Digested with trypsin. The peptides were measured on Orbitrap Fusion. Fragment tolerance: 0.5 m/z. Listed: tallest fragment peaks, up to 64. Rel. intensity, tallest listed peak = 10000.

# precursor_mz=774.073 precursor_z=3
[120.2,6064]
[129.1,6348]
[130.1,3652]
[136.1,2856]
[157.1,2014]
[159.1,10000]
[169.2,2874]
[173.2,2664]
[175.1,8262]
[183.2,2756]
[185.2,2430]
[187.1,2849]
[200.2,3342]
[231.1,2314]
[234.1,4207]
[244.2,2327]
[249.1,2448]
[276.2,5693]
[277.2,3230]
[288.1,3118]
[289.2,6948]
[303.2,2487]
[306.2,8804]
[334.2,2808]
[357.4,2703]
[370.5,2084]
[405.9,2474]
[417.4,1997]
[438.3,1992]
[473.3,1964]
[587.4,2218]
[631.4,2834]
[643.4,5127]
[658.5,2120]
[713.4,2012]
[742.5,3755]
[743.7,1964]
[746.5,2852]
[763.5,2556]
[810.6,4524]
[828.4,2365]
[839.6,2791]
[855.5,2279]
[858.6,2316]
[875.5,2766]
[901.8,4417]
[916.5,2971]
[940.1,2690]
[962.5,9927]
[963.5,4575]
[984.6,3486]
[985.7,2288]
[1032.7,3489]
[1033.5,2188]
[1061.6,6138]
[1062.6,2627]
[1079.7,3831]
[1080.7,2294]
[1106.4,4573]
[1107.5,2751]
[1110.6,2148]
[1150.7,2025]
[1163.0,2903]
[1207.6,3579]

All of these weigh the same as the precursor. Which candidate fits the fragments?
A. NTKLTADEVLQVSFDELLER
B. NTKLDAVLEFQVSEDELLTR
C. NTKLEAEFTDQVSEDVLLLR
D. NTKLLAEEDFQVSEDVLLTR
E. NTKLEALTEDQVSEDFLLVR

NTKLDAVLEFQVSEDELLTR, option B. Totals of matched b and y ions: 3 for A, 13 for B, 3 for C, 3 for D and 1 for E.

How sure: confident, 99%
Peak assignments:
120.2: imm(F)
157.1: y1-H2O
175.1: y1
276.2: y2
438.3: y7++
631.4: y5
643.4: b6
742.5: b7
743.7: b7 isotope
746.5: y6
839.6: y14++
855.5: b8
962.5: y8
963.5: y8 isotope
984.6: b9
985.7: b9 isotope
1061.6: y9
1062.6: y9 isotope